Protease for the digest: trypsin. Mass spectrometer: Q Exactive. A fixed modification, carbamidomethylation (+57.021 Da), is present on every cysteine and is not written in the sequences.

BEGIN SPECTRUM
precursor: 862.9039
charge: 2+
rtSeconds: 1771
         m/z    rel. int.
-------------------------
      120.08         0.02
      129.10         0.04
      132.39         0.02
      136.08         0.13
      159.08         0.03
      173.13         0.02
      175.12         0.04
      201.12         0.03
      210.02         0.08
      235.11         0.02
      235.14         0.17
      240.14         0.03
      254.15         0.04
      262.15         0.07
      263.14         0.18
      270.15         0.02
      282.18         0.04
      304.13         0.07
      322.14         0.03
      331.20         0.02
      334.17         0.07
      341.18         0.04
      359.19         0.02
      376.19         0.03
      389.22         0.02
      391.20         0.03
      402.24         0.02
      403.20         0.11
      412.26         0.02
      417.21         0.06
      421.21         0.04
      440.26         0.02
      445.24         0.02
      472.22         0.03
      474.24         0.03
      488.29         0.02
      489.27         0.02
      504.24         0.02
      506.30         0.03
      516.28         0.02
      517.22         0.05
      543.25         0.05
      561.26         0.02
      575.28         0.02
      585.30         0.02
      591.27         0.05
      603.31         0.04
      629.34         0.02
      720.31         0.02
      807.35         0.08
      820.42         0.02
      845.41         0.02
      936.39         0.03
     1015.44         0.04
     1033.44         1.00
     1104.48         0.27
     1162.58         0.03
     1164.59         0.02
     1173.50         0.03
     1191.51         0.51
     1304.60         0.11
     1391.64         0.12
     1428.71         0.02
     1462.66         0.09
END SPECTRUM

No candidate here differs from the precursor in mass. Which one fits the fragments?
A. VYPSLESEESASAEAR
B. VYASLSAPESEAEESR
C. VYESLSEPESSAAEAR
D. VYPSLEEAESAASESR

Answer: B (VYASLSAPESEAEESR).

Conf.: 0.99
Fragment annotation: 136.08 (imm Y); 159.08 (internal-AS); 173.13 (internal-SL-CO); 175.12 (y1); 201.12 (internal-SL); 235.11 (internal-YA); 235.14 (a2); 262.15 (y2); 263.14 (b2); 304.13 (internal-YAS-H2O); 322.14 (internal-YAS); 334.17 (b3); 359.19 (internal-ASLS); 391.20 (y3); 403.20 (b4-H2O); 421.21 (b4); 516.28 (b5-H2O); 517.22 (y9++); 591.27 (y5); 603.31 (b6-H2O); 720.31 (y6); 807.35 (y7); 936.39 (y8); 1015.44 (y9-H2O); 1033.44 (y9); 1104.48 (y10); 1173.50 (y11-H2O); 1191.51 (y11); 1304.60 (y12); 1391.64 (y13); 1462.66 (y14)